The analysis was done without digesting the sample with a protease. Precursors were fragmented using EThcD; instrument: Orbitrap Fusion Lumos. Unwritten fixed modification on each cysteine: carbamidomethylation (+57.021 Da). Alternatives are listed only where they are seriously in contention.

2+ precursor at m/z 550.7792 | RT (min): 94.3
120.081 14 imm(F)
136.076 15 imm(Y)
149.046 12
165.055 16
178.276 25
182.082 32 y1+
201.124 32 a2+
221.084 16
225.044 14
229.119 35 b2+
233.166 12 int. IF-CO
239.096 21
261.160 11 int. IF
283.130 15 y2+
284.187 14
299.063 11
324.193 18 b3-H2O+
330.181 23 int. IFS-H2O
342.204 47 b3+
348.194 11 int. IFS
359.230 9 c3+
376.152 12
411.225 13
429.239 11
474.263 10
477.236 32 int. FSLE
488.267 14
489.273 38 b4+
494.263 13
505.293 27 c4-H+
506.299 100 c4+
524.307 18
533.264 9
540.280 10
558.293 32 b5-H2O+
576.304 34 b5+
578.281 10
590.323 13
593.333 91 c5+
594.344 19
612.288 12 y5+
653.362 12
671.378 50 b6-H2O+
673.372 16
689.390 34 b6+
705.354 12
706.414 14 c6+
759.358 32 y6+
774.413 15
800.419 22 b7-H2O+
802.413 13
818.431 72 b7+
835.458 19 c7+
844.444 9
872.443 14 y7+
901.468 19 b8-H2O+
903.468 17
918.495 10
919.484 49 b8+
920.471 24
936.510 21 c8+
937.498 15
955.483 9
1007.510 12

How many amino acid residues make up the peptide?
9 amino acid residues.

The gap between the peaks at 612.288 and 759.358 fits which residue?
Observed difference: 147.070. Matching residue: phenylalanine (F). Residue mass: 147.068.

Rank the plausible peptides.
EVIFSLETY
Reliability: 99%

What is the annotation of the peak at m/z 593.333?
What appears at m/z 593.333 is c5+, namely the first 5 residues (EVIFS), charge 1+.

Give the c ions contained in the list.
c3, c4, c5, c6, c7 and c8.

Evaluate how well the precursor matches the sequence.
From the calculated m/z, 550.7791, an error of +0.1 ppm follows.

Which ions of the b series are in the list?
b2, b3, b4, b5, b6, b7 and b8.